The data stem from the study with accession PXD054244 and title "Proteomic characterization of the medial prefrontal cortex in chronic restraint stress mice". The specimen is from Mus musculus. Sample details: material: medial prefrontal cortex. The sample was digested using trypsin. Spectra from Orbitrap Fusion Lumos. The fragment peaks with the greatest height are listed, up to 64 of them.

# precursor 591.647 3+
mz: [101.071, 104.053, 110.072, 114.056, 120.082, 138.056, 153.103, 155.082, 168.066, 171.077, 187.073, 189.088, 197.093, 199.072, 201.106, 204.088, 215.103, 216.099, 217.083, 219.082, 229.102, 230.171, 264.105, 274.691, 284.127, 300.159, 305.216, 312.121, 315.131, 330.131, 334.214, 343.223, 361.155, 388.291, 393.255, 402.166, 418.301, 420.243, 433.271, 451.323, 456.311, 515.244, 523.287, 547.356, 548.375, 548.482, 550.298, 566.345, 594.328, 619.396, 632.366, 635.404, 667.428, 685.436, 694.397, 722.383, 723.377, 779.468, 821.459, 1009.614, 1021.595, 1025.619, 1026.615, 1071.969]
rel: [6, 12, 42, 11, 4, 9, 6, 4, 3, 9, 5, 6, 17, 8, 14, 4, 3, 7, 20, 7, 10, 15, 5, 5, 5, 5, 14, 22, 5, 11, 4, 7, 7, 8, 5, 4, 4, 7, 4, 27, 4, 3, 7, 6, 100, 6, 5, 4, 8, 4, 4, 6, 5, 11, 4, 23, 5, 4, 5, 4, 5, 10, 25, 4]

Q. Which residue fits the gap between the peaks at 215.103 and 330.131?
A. The gap amounts to 115.028; the matching residue is aspartate (D) at residue mass 115.027.

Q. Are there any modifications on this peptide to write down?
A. Yes, list acetylation on the N-terminus and a TMTpro tag on K13.

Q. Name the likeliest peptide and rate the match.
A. (ac)-ATDMSQGELIHPK(tmtpro) (secure, 99%)

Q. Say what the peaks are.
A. 451.323 y1 | 548.375 y2 | 274.691 y2^2+ | 685.436 y3 | 343.223 y3^2+ | 456.311 y5^2+ | 114.056 b1 | 215.103 b2 | 330.131 b3 | 667.428 y3-H2O | 197.093 b2-H2O | 312.121 b3-H2O | 187.073 int(GE) | 189.088 int(TD-CO) | 199.072 int(TD-H2O) | 216.099 int(SQ) | 217.083 int(TD) | 219.082 int(MS) | 300.159 int(GEL) | 315.131 int(QGE) | 402.166 int(SQGE) | 101.071 imm(Q) | 104.053 imm(M) | 110.072 imm(H) | 305.216 intact tag

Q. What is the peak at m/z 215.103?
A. m/z 215.103 = b2; the first 2 residues (AT), charge 1+.